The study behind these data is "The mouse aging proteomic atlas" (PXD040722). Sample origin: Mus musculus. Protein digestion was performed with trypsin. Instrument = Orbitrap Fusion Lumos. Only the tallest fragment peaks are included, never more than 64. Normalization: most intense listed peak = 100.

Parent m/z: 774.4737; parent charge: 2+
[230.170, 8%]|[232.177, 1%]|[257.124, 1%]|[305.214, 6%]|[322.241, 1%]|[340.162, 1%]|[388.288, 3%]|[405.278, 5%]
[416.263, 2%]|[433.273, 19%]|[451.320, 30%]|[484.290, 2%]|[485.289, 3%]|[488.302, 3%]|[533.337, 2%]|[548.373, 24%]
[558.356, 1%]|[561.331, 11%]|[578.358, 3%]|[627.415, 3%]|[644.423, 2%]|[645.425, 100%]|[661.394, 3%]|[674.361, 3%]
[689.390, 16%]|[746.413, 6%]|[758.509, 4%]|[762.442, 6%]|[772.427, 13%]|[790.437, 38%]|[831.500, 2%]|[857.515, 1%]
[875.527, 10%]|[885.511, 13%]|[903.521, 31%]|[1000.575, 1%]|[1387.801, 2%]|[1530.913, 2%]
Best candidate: (+304.21)-QQQTIPPK(+304.21)
Assignment confidence: almost certain
Modified residues: a TMTpro tag on the N-terminus and a TMTpro tag on K8 | Monoisotopic mass: 1546.9328 Da | Error: +0.0 ppm | Share of listed intensity explained: 88% | Bond coverage: 7 of 7 | Species: Mus musculus | Neutral mass: 1546.933 Da | Order not shown by the fragments: none
Assignments: 257.124 -> int QQ, 305.214 -> intact tag, 405.278 -> a1, 433.273 -> b1, 451.320 -> y1, 533.337 -> a2, 548.373 -> y2, 561.331 -> b2, 627.415 -> y3-18, 645.425 -> y3, 661.394 -> a3, 689.390 -> b3, 758.509 -> y4, 762.442 -> a4, 772.427 -> b4-18, 790.437 -> b4, 875.527 -> a5, 885.511 -> b5-18, 903.521 -> b5, 1000.575 -> b6